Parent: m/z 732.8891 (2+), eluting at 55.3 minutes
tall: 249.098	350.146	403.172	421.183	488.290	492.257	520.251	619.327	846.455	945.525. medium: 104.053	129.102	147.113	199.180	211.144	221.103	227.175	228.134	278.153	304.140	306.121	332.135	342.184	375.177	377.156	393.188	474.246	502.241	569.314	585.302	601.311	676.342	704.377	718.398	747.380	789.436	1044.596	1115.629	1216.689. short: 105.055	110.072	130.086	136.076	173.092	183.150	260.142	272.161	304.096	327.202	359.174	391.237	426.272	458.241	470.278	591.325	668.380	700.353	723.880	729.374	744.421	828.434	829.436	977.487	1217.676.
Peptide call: (pyro)-QHTAVVGAVMPLMK - near certain
Modifications: cyclisation to pyroglutamate on the N-terminus; Formula: C65H109N17O17S2; Intensity explained: 84%; Cleavages seen: 11 of 13; Source protein: Ketol-acid reductoisomerase (NADP(+)) (ilvC, A0A1H4R2J9); Neutral mass: 1463.764 Da
Peaks accounted for: y1 at 147.113; y2 at 278.153; y3 at 391.237; y4 at 488.290; y6 at 718.398; y7 at 789.436; y9 at 945.525; y10 at 1044.596; y11 at 1115.629; y12 at 1216.689; b2 at 249.098; b3 at 350.146; b4 at 421.183; b5 at 520.251; b7 at 676.342; b8 at 747.380; b9 at 846.455; b10 at 977.487; y1-H2O at 129.102; y1-NH3 at 130.086; y2-H2O at 260.142; y4-H2O at 470.278; b3-H2O at 332.135; b4-H2O at 403.172; b5-H2O at 502.241; b6-H2O at 601.311; b8-H2O at 729.374; b9-H2O at 828.434; a2 at 221.103; a4 at 393.188; a5 at 492.257; prec-H2O 2+ at 723.880; int. TA at 173.092; int. PL-CO at 183.150; int. PL at 211.144; int. VGA at 228.134; int. TAV at 272.161; int. AVVG at 327.202; int. MPL at 342.184; int. GAVM at 359.174; imm. M at 104.053; imm. H at 110.072

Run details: Species: Maribacter sp. MAR_2009_72. The sample: strain: MAR_2009_72 (DSM 29384); material: cells; medium: HaHa_100V with 0.3 g/L casamino acids; treatment: galactose; dose: 2 g/L; time: harvest at OD600 0.25. The peptides come from proteins digested with trypsin. Note that the data were acquired on Q Exactive HF with HCD fragmentation.